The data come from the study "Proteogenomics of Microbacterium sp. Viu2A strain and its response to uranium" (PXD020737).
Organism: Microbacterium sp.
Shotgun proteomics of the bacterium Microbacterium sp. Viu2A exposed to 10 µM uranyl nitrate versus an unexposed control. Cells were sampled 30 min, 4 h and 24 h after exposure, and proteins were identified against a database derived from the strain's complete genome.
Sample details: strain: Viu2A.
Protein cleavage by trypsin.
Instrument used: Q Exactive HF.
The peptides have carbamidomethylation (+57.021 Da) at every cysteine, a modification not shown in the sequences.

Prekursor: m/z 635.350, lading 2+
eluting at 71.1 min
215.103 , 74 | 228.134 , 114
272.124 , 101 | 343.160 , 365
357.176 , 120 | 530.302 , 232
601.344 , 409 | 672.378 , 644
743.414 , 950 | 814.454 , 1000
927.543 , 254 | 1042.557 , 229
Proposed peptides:
- AGVDLAAAAAQVGR, probability 99%
Modifications: none | Monoisotopic mass: 1268.6837 Da | Intensity explained: 97% | Cleavages seen: 7 of 13 | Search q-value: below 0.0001 | Precursor neutral mass: 1268.685 Da | Residues the ladder does not order: A1-V3, A10-R14
Annotated peaks:
- 530.302: y5
- 601.344: y6
- 672.378: y7
- 743.414: y8
- 814.454: y9
- 927.543: y10
- 1042.557: y11
- 228.134: b3
- 343.160: b4
- 215.103: internal VD
- 272.124: internal GVD